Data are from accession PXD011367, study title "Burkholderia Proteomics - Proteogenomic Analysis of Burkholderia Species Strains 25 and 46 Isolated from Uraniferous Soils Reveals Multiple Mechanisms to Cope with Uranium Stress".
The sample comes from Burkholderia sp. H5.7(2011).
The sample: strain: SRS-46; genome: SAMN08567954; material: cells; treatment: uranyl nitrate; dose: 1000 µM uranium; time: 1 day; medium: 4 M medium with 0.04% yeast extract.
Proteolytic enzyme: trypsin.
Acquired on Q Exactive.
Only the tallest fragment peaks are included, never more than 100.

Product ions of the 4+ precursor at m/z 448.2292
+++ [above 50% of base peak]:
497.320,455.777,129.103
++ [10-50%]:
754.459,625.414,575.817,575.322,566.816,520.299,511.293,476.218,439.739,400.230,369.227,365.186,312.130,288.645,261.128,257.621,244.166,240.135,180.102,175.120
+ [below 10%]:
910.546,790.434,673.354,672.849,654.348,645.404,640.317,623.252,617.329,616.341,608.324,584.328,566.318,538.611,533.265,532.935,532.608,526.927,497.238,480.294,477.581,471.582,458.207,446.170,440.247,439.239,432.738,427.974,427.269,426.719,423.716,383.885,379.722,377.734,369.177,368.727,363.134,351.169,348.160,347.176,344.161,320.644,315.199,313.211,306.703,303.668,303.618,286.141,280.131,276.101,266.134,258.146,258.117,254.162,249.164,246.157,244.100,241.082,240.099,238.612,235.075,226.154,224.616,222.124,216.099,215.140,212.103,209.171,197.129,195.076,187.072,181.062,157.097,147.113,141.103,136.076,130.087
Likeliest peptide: IM[Oxidation]SQM[Oxidation]QEGVEKPRPK, near certain
Modifications: oxidation on M2 and oxidation on M5 | Elemental formula: C74H128N22O25S2 | Error: +0.8 ppm | Bond coverage: 12 of 14 | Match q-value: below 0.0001 | Order not shown by the fragments: I1-M2, P12-R13
Assigned peaks: y1 +K = 147.113, y2 +P = 244.166, y4 +PR = 497.320, y4^2 = 249.164, y5 +K = 625.414, y5^2 = 313.211, y6 +E = 754.459, y6^2 = 377.734, y7^2 +V = 427.269, y8 +G = 910.546, y8^2 = 455.777, y9^2 +E = 520.299, y10^2 +Q = 584.328, b2 +IM[Oxidation] = 261.128, b3 +S = 348.160, b4 +Q = 476.218, b5 +M[Oxidation] = 623.252, y1-H2O = 129.103, y1-NH3 = 130.087, y2-H2O = 226.154, y4-NH3 = 480.294, y6-H2O^2 = 368.727, y9-H2O^2 = 511.293, y10-H2O^2 = 575.322, y10-NH3^2 = 575.817, b2-CH4SO = 197.129, b4-H2O = 458.207, internal GV = 157.097, internal EG = 187.072, internal SQ = 216.099, internal M[Oxidation]S = 235.075, internal EK-H2O = 240.135, internal PR = 254.162, internal EK = 258.146, internal QM[Oxidation] = 276.101, internal EGV = 286.141, internal M[Oxidation]SQ = 363.134